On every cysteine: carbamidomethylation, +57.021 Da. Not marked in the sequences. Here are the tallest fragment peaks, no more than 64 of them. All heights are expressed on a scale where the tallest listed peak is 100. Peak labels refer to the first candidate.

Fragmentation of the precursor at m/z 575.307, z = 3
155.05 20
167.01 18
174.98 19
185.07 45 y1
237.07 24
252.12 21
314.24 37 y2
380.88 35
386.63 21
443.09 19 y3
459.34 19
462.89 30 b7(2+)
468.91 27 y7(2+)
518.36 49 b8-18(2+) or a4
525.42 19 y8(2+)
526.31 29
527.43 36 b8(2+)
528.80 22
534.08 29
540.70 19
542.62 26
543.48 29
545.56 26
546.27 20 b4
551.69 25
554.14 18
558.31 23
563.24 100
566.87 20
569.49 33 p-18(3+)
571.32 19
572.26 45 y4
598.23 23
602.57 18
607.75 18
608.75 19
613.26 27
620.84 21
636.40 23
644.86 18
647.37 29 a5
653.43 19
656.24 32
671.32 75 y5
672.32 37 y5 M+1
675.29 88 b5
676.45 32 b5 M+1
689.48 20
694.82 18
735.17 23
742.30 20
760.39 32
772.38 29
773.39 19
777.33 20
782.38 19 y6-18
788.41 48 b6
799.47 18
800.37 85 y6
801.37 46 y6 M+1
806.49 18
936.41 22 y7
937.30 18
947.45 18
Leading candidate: K[Label:13C(6)15N(2)]R[Label:13C(6)15N(4)]NEELK[Label:13C(6)15N(2)]EVEEER[Label:13C(6)15N(4)]
How sure: confident
Not ruled out: none close
Chemical formula: C45[13C]24H118N10[15N]12O27
Calculated mass: 1722.8986 Da
Protein: DNA repair protein RAD50 (RAD50, Q92878)
Protein positions: 1026-1038
Taxon: Homo sapiens
Order not fixed by the main ion series: K1-E4

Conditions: The sample was prepared from Homo sapiens. The experiment used Orbitrap Fusion as its mass spectrometer. Fragment m/z values are accurate only to about 0.5.